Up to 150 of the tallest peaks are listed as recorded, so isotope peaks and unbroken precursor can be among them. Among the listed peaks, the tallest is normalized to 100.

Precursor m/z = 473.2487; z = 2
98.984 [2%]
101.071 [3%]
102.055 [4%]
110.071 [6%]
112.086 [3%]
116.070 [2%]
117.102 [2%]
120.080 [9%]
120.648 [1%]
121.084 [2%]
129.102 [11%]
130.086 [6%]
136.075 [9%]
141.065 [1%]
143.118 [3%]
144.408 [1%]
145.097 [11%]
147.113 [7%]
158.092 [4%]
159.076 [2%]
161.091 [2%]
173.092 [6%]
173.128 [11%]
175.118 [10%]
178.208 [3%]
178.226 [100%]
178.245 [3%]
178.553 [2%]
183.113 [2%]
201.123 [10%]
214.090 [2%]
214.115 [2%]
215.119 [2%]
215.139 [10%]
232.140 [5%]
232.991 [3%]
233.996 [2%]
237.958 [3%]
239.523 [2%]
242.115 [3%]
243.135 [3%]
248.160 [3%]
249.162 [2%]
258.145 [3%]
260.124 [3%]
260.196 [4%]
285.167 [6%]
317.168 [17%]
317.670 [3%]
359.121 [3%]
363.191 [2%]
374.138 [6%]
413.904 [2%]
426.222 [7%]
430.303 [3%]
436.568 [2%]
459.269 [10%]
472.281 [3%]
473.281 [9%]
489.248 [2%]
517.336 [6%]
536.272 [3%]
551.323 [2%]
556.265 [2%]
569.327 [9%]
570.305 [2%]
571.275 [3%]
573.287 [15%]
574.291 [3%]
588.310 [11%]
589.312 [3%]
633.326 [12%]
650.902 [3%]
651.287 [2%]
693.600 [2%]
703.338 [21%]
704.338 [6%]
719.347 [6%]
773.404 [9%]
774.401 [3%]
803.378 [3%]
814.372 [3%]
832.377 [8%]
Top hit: TASIFGHGR
Conf.: 99%
Elemental formula: C41H64N14O12
Calculated mass: 944.4828 Da
Precursor error: +0.0 ppm
Matched intensity: 20%
Bonds covered: 6 of 8
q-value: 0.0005
Measured neutral mass: 944.483 Da
Termini: one end was not made by the enzyme
Stretches of unproven order: T1-A2, G6-H7
Matched peaks:
- 573.29: y5
- 145.10: a2
- 175.12: y1
- 773.40: y7
- 120.08: imm(F)
- 426.22: y4
- 110.07: imm(H)
- 173.09: b2
- 232.14: y2
- 158.09: y1-17
- 260.12: b3
- 242.12: b3-18
- 774.40: y7+i
- 574.29: y5+i
- 112.09: imm(R-17)
- 556.27: y5-17
- 121.08: imm(F)+i

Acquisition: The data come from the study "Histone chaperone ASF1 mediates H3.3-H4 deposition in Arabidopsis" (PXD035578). Sample from Arabidopsis thaliana. The sample: strain: Col-0; method: IP-MS, 140 min gradient, Orbitrap. Digest: trypsin. Spectra were acquired by HCD fragmentation.